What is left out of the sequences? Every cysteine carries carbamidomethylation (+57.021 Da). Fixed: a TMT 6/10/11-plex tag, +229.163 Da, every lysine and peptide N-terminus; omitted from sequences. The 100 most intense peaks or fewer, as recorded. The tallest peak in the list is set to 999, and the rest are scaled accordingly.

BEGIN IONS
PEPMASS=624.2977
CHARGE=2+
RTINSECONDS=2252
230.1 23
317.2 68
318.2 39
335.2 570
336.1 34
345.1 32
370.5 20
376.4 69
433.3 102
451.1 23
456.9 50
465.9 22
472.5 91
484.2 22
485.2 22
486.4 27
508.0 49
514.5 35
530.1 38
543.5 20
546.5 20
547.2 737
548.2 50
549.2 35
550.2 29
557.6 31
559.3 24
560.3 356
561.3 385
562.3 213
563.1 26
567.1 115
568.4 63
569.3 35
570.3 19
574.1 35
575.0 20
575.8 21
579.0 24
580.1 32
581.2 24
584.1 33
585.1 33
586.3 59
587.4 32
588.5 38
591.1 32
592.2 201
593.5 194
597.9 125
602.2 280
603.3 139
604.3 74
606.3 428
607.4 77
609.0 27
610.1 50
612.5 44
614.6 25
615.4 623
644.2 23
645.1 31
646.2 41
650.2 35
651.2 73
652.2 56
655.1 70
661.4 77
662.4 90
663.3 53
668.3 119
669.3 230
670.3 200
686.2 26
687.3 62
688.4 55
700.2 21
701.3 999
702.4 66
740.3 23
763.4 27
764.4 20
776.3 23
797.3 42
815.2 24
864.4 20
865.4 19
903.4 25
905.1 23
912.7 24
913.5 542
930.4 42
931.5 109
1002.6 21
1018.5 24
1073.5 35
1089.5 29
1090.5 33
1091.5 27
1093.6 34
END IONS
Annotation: y2 +CR at 335.2 | y4 +PD at 547.2 | y5 +D at 662.4 | y6 +N at 776.3 | b2 +LE at 472.5 | b3 +N at 586.3 | b4 +D at 701.3 | b6 +PD at 913.5 | b7 +C at 1073.5 | y2-H2O at 317.2 | y3-NH3 at 433.3 | p-H2O^2+ at 615.4 | y4 isotope at 548.2 | b4 isotope at 702.4
Match: LENDPDCR (99%)
Mods: only the fixed ones; Molecular formula: C47[13C]4H83N14[15N]O19S; Theoretical neutral mass: 1246.5815 Da; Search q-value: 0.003

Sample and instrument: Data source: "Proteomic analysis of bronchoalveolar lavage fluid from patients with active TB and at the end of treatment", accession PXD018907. Organism(s): Homo sapiens. Experimental condition: material: bronchoalveolar lavage fluid supernatant; mixed groups: active TB pretreatment and end of treatment in one TMT set; extract: albumin and IgG depleted, C18 StageTip fractionated peptides; fraction: fraction 1. Digest: trypsin. Mass spectrometer Orbitrap Fusion Lumos, fragmentation CID. Low-resolution MS/MS; allow 0.5 m/z on fragment masses.